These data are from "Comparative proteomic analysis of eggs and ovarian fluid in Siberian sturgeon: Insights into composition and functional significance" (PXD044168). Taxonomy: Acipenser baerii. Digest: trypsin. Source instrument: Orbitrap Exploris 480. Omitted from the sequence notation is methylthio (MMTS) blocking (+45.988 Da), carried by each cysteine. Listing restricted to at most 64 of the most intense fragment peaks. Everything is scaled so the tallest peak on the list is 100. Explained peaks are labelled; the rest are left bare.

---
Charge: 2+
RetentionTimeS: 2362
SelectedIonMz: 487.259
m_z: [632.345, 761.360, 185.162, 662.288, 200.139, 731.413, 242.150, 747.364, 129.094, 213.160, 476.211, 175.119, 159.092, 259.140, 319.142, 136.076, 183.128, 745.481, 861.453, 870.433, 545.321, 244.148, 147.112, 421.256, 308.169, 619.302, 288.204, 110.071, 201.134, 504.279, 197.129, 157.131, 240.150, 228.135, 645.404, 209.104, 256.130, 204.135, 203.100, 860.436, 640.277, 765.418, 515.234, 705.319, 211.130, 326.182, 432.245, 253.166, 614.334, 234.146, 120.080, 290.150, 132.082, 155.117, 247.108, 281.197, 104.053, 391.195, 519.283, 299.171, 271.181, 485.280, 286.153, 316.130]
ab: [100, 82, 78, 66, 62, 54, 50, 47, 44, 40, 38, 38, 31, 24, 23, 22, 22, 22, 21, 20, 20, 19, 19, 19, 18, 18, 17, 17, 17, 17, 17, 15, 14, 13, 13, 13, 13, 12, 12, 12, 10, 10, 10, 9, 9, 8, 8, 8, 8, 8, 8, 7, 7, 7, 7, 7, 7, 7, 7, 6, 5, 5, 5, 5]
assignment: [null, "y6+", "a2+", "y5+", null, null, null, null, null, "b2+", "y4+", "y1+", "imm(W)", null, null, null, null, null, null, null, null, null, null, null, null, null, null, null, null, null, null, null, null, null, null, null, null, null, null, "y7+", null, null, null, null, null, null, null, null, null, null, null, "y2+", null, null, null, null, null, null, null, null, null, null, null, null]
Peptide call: LVVWGEDR
Reliability: 99%
PTMs: none | Bond coverage: 6 of 7 | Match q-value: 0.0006 | From protein: Methylcrotonoyl-CoA carboxylase subunit alpha, mitochondrial (EOD39_0615, A0A444TZ89) | Protein positions: 623-630 | Order taken from the database: G5-E6